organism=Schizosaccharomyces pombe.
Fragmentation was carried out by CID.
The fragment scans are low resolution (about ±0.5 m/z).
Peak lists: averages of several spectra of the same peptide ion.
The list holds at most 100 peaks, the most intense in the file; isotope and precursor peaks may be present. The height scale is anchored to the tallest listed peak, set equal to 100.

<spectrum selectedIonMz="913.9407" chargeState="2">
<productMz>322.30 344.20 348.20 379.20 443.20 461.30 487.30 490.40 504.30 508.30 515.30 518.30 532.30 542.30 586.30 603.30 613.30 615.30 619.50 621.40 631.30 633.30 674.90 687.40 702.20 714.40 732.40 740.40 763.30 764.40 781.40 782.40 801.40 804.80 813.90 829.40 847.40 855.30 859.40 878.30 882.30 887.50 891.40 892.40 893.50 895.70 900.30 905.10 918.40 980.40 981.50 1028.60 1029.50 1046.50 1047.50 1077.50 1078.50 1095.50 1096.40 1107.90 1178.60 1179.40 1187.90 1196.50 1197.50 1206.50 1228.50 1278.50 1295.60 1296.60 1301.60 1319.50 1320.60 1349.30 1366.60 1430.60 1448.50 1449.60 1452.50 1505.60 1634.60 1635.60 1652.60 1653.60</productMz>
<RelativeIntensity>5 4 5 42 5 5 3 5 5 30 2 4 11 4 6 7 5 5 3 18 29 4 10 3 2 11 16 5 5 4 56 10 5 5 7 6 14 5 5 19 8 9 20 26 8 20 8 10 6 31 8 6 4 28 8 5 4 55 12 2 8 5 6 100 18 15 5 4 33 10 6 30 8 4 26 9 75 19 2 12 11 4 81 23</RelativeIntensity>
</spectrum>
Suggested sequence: AEFIAVTDAQC[+57.0215]LEGFR, probability 99%
Theoretical neutral mass: 1825.8669 Da; Explained intensity: 86%; Bonds covered: 15 of 15; Source protein: Tryptophan synthase (trp2, O13831); Protein positions: 616-631; Order not fixed by the main ion series: none
Peak identities:
322.30 y2
348.20 b3
379.20 y3
443.20 b4-H2O
461.30 b4
504.30 a5
508.30 y4
532.30 b5
613.30 b6-H2O
621.40 y5
631.30 b6
674.90 y12-H2O^2+
714.40 b7-H2O
732.40 b7
740.40 y13^2+
763.30 y6-H2O
781.40 y6
782.40 y6 M+1
813.90 y14^2+
829.40 b8-H2O
847.40 b8
878.30 y15^2+
891.40 y7-H2O
892.40 y7-NH3
893.50 y7-NH3 M+1
905.10 precursor-H2O^2+
918.40 b9
980.40 y8
981.50 y8 M+1
1028.60 b10-H2O
1046.50 b10
1047.50 b10 M+1
1077.50 y9-H2O
1095.50 y9
1096.40 y9 M+1
1178.60 y10-H2O or a11
1196.50 y10
1197.50 y10 M+1
1206.50 b11
1278.50 y11-NH3
1295.60 y11
1296.60 y11 M+1
1301.60 b12-H2O
1319.50 b12
1320.60 b12 M+1
1366.60 y12
1430.60 b13-H2O
1448.50 b13
1449.60 b13 M+1
1505.60 b14
1652.60 b15
1653.60 b15 M+1